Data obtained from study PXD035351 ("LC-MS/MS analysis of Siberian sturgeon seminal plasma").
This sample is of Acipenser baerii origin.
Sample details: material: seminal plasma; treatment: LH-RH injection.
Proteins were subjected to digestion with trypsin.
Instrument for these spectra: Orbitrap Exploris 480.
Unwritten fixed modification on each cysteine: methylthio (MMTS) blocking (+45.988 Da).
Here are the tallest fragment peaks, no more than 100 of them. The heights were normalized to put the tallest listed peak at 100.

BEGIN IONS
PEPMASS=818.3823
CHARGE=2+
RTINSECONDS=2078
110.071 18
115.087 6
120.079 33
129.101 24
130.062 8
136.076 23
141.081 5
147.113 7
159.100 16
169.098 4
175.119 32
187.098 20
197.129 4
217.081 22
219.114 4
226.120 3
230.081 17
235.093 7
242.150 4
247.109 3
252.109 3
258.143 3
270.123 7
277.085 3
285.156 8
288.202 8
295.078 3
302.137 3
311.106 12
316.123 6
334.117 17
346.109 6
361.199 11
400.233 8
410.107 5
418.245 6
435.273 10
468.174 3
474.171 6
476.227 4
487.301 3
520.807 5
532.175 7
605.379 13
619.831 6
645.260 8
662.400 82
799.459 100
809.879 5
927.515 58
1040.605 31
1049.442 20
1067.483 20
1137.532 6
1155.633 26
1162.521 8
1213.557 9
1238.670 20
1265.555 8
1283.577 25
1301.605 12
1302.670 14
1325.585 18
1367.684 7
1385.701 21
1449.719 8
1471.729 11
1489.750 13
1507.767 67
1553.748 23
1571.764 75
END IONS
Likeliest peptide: GEM[Oxidation]M[Oxidation]DLQHGGLFLR
Reliability: 0.99
Competing matches: none
PTMs: oxidation on M3 and oxidation on M4 | Molecular formula: C69H110N20O22S2 | Calculated mass: 1634.7545 Da | Precursor error: -2.7 ppm
Fragment matches: imm H 110.07, imm F 120.08, y1 175.12, int. LQ 242.15, int. HGG 252.11, int. EM[Oxidation] 277.09, y2 288.20, int. M[Oxidation]M[Oxidation] 295.08, y7 2+ 400.23, int. M[Oxidation]M[Oxidation]D 410.11, y3-NH3 418.25, y3 435.27, y9 2+ 520.81, b5-CH4SO 532.18, y5 605.38, b6-CH4SO 645.26, y6 662.40, y7 799.46, prec-NH3 2+ 809.88, y8 927.52, y9 1040.61, y10 1155.63, y11-CH4SO 1238.67, y11 1302.67, y12-CH4SO 1385.70, y12 1449.72